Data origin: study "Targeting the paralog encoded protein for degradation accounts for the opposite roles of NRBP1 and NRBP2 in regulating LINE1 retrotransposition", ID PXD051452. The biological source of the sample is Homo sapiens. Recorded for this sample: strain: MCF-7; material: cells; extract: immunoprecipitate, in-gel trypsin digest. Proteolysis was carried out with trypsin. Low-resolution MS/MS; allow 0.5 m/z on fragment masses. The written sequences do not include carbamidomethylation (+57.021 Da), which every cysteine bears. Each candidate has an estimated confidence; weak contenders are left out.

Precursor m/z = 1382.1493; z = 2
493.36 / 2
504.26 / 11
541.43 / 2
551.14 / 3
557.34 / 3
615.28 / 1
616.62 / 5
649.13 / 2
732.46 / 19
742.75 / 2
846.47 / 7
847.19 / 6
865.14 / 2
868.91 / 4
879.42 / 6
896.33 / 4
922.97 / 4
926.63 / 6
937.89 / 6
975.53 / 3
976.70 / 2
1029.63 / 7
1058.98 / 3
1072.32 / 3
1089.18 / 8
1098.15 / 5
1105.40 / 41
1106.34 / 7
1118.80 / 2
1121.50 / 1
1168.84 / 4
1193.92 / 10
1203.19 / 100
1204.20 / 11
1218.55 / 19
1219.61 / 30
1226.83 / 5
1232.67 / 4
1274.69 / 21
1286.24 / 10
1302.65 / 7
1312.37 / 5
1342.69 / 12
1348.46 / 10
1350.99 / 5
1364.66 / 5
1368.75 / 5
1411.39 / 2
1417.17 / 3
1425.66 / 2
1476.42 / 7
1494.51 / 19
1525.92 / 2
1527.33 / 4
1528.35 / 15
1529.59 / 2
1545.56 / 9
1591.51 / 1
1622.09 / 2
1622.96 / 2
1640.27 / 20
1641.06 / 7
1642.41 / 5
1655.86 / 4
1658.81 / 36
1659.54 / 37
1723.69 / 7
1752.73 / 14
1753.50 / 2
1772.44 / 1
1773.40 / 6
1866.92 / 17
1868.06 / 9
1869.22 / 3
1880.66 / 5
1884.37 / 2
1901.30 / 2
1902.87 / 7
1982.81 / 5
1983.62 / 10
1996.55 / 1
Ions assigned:
- y4, 504.26
- y6 +VE, 732.46
- y9 +PEF, 1105.40
- y10 +L, 1218.55
- y12 +FE, 1494.51
- y14 +EE, 1752.73
- y16 +DD, 1982.81
- y18 2+ +PD, 1098.15
- y20 2+ +PL, 1203.19
- y21 2+ +E[Methyl], 1274.69
- b8, 896.33
- b13, 1545.56
- b14 +L, 1658.81
- y18-H2O 2+, 1089.18
- y20-H2O 2+, 1193.92
- b5-H2O, 551.14
- b6-NH3, 649.13
- b13-NH3, 1528.35
- b16-H2O, 1866.92
- y9 isotope, 1106.34
- b16-H2O isotope, 1868.06
Peptide call: SQE[Methyl]PLPDDDEEFELPEFVEPFLK (prob. 90%)
Mass error: -0.4 ppm | Share of listed intensity explained: 53% | Cleavages seen: 11 of 22 | Protein: Pre-mRNA-processing-splicing factor 8 (PRPF8, Q6P2Q9) | Protein's organism: Homo sapiens | Order not shown by the fragments: S1-Q2, P4-L5, P6-D7, F12-E13, P15-F17, V18-E19, P20-K23